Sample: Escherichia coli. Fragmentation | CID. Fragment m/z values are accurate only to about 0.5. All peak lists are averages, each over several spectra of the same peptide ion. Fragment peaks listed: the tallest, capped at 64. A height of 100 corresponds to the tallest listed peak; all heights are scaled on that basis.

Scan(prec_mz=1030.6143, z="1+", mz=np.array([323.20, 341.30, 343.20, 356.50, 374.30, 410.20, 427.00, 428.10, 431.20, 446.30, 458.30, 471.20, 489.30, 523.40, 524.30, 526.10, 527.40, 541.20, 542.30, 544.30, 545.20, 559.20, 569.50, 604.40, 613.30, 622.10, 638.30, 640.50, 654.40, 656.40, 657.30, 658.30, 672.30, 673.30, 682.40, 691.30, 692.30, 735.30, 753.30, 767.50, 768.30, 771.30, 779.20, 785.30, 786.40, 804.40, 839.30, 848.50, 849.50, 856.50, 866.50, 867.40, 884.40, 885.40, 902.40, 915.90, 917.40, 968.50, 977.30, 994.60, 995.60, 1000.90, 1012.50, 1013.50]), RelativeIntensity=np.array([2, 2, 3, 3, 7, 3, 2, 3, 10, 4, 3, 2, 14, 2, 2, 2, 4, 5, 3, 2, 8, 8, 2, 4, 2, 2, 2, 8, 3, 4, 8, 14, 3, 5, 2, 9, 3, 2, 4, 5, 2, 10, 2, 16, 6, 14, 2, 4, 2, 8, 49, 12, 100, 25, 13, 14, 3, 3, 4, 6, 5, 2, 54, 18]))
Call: IILSDDKVK (0.99)
Modified residues: none
Formula: C46H83N11O15
Theoretical neutral mass: 1029.6070 Da
Bonds covered: 6 of 8
Source protein: Succinate--CoA ligase [ADP-forming] subunit beta (sucC, P0A836)
Position in protein: 304-312
Organism: Escherichia coli
Annotation: 489.30 -> y(4) | 524.30 -> b(5)-H2O | 657.30 -> b(6) | 691.30 -> y(6) | 692.30 -> y(6) iso1 | 785.30 -> b(7) | 786.40 -> b(7) iso1 | 804.40 -> y(7) | 856.50 -> a(8) | 866.50 -> b(8)-H2O | 867.40 -> b(8)-H2O iso1 | 884.40 -> b(8) | 885.40 -> b(8) iso1 | 1012.50 -> precursor-H2O